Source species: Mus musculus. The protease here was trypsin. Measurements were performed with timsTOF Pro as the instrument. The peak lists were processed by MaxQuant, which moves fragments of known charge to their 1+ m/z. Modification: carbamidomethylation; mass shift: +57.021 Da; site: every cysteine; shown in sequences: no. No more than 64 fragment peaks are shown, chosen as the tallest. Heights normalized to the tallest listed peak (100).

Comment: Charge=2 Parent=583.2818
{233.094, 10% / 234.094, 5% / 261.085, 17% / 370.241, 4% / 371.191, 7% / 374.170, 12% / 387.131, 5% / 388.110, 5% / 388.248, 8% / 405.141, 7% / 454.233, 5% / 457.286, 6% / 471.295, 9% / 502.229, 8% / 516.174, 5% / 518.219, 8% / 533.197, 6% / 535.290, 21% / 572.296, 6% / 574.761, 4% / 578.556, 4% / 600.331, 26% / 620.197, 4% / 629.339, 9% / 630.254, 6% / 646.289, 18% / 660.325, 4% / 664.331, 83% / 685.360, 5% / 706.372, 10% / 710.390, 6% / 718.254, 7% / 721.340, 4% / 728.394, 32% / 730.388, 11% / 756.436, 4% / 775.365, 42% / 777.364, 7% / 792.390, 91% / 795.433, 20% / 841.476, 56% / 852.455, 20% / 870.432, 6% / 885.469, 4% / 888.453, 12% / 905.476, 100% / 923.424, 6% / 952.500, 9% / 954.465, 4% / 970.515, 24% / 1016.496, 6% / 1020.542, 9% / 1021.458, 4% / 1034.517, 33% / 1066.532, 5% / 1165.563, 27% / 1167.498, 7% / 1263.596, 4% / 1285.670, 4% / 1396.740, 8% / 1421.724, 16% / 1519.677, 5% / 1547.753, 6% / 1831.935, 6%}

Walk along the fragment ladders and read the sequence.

A precursor at m/z 583.2818 with charge 2+ means a neutral mass of 1164.549 Da.

y ions read from the C-terminal end; the starting point is water plus a proton (19.018):
y ion 388.248: +369.230 = a stretch of undetermined residues
y ion 535.290: +147.042 = M(+15.99)
y ion 664.331: +129.041 = E
y ion 792.390: +128.059 = Q
y ion 905.476: +113.086 = L/I
y ion 1034.517: +129.041 = E
Whole peptide (MH+) minus the last y ion: 131.04 = M

The b series goes from the N-terminus, and its starting value is a proton (1.007):
b ion 374.170: +373.163 = a stretch of undetermined residues
b ion 502.229: +128.059 = Q

That gives MELQEM(ox)[369.230]; these steps do not settle the rest. L = Leu or Ile.

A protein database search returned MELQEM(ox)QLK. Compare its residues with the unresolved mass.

Gap 369.230 -> QLK (369.238)
Its calculated mass is 1164.552 Da, and the precursor gives 1164.549.

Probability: 0.99
Ion assignments: 233.094 a2, 370.241 y3-18, 371.191 internal-ELQ, 374.170 b3, 387.131 internal-QEM(ox)-18, 388.248 y3, 405.141 internal-QEM(ox), 471.295 y4-64, 502.229 b4, 533.197 internal-QEM(ox)Q, 535.290 y4, 574.761 parent-17^2, 600.331 y5-64, 664.331 y5, 728.394 y6-64, 775.365 y6-17, 792.390 y6, 841.476 y7-64, 888.453 y7-17, 905.476 y7, 970.515 y8-64, 1016.496 y8-18, 1034.517 y8, 1165.563 parent